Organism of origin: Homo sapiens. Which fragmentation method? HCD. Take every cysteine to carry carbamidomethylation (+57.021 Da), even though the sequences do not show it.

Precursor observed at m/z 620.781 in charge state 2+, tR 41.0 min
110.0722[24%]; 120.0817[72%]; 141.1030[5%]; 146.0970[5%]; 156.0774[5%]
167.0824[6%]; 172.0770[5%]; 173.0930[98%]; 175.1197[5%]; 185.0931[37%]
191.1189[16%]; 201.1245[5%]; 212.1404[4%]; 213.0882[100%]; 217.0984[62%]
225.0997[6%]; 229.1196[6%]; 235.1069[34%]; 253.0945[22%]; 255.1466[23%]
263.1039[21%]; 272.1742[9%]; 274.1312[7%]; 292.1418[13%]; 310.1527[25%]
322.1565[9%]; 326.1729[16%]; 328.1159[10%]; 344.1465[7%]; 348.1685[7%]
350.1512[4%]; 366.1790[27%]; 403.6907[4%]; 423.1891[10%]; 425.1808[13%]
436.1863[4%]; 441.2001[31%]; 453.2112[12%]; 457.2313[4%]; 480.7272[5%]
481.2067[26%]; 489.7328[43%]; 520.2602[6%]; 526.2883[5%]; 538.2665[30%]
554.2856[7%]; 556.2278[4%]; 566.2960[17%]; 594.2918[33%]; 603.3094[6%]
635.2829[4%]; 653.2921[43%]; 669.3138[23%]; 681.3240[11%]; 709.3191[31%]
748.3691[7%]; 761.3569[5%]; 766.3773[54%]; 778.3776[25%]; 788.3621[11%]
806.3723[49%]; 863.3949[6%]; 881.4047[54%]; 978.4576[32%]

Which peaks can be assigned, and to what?
- 173.09: y2
- 310.15: y3
- 425.18: y4
- 538.27: y5
- 653.29: y6
- 766.38: y7
- 881.40: y8
- 978.46: y9
- 489.73: y9 2+
- 263.10: b2
- 292.14: y3-H2O
- 635.28: y6-H2O
- 748.37: y7-H2O
- 863.39: y8-H2O
- 480.73: y9-H2O 2+
- 235.11: a2
- 185.09: internal-DP-CO
- 201.12: internal-DL-CO
- 213.09: internal-DP
- 225.10: internal-DH-CO
- 229.12: internal-DL
- 253.09: internal-DH
- 326.17: internal-PDL
- 328.12: internal-DPD
- 344.15: internal-DLD
- 366.18: internal-LDH
- 441.20: internal-DPDL
- 457.23: internal-DLDL
- 481.21: internal-DLDH
- 554.29: internal-PDLDL
- 669.31: internal-PDLDLD
- 110.07: imm(H)
- 120.08: imm(F)

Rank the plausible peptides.
#1 FDPDLDLDHPG (99%)

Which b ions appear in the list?
b2.